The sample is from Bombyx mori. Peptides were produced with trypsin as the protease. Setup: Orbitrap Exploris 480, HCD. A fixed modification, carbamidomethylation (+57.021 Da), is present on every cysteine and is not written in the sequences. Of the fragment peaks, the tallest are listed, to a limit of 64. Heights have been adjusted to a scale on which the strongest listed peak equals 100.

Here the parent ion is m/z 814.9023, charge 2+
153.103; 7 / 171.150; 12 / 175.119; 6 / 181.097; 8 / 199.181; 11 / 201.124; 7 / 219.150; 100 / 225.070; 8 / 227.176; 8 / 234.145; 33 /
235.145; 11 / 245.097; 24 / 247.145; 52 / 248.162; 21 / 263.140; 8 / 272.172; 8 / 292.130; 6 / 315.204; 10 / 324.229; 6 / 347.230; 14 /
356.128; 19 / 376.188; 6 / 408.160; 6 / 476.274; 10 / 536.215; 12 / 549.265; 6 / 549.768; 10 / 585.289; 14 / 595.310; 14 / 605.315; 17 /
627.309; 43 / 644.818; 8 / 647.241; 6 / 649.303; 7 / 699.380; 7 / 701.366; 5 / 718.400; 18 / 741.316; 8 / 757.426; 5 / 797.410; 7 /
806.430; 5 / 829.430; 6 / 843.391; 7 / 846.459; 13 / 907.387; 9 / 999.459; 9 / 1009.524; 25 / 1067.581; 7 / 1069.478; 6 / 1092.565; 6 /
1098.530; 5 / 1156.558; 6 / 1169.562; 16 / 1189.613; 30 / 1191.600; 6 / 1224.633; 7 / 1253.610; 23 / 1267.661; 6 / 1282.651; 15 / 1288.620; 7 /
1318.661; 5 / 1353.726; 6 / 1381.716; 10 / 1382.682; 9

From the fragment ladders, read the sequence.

A neutral mass of 1627.790 Da follows from the precursor at m/z 814.9023 with charge 2+.

Stepping through the y ions from the C-terminus, beginning from water plus a proton (19.018):
y2 234.145: +215.127 = a gap, perhaps K + S
y3 347.230: +113.085 = L/I
y4 476.274: +129.044 = E
y5 605.315: +129.041 = E
y6 718.400: +113.085 = L/I
y7 846.459: +128.059 = Q
y8 1009.524: +163.065 = Y
y9 1156.558: +147.034 = M(+15.99)
y10 1253.610: +97.052 = P
Last y ion to MH+: 375.19 = an unread stretch

b series, read from the N-terminus, starting from a proton (1.007):
b2 247.145: +246.138 = a gap, perhaps F + V
b3 376.188: +129.043 = E

Result: {246.138}EPM[+15.9949]YQLEEL{215.127}, incomplete where a mass is shown. Any L could be I.

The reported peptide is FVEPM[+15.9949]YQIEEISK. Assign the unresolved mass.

FV accounts for the 246.138 gap (calc. 246.137).
SK accounts for the 215.127 gap (calc. 215.127).
Its calculated mass is 1627.780 Da, and the precursor gives 1627.790.

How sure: 0.99
Peak labels:
- a2, 219.150
- b2, 247.145
- y10 2+, 627.309
- y2, 234.145
- y10-CH4SO, 1189.613
- y8, 1009.524
- internal PM[+15.9949], 245.097
- y10, 1253.610
- y6, 718.400
- y5, 605.315
- y10-CH4SO 2+, 595.310
- y3, 347.230
- y7, 846.459
- internal PM[+15.9949]YQ, 536.215
- y4, 476.274
- internal IS, 201.124
- internal PM[+15.9949]YQI, 649.303
- y9-CH4SO, 1092.565
- y9, 1156.558
- internal YQ, 292.130
- internal PM[+15.9949]Y, 408.160
- b3, 376.188
- y7-NH3, 829.430
- y6-NH3, 701.366
- y11-CH4SO, 1318.661